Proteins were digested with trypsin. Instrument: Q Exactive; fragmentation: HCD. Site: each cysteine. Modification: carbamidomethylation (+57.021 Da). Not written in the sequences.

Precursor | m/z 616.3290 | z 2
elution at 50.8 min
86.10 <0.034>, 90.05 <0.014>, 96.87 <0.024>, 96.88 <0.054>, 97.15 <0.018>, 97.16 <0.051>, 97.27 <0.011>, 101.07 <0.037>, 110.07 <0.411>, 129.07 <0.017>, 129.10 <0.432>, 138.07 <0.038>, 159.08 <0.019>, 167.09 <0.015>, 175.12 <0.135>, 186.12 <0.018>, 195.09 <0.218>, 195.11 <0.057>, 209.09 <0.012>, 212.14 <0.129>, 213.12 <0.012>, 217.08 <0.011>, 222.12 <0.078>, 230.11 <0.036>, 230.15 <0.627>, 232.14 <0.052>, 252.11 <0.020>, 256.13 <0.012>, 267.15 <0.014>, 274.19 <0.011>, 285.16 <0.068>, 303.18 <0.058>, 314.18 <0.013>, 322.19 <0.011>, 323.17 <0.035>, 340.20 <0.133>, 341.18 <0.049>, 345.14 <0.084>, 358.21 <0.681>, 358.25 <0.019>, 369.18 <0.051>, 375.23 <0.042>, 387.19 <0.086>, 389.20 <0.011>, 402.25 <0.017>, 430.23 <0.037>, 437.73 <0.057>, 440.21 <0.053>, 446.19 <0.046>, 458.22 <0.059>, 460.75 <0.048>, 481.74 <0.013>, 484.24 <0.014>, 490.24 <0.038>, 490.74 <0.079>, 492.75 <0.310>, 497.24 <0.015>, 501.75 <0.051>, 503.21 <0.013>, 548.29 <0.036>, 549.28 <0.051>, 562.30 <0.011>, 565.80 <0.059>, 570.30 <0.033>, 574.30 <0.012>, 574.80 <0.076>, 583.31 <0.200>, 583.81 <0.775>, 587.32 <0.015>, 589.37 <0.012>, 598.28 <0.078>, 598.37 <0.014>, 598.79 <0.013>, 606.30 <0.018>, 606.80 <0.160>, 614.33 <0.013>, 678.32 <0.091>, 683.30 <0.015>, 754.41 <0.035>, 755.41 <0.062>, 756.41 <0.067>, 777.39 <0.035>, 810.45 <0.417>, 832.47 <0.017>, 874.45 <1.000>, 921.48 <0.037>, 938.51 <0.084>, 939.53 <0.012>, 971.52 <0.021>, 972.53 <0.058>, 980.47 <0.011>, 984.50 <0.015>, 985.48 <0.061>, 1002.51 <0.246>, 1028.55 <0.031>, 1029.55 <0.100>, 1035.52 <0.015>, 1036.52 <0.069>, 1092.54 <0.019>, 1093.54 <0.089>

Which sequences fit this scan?
TKQPVEM(+15.99)VAGR
Assignment confidence: confident, 99%

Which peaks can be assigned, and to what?
175.12 y1; 232.14 y2; 303.18 y3; 402.25 y4; 549.28 y5; 678.32 y6; 777.39 y7; 389.20 y7++; 874.45 y8; 437.73 y8++; 1002.51 y9; 501.75 y9++; 565.80 y10++; 230.15 b2; 358.21 b3; 614.33 y6-CH4SO; 810.45 y8-CH4SO; 938.51 y9-CH4SO; 984.50 y9-H2O; 985.48 y9-NH3; 492.75 y9-H2O++; 212.14 b2-H2O; 213.12 b2-NH3; 340.20 b3-H2O; 341.18 b3-NH3; 129.07 int. AG; 101.07 immonium Q
Probable co-eluting peptide: HGGM(+15.99)NQTITVR, charge 2, m/z 615.31; its peaks: 195.09 b2; 252.11 b3; 274.19 y2; 375.23 y3; 589.37 y5; 1035.52 y9; 1092.54 y10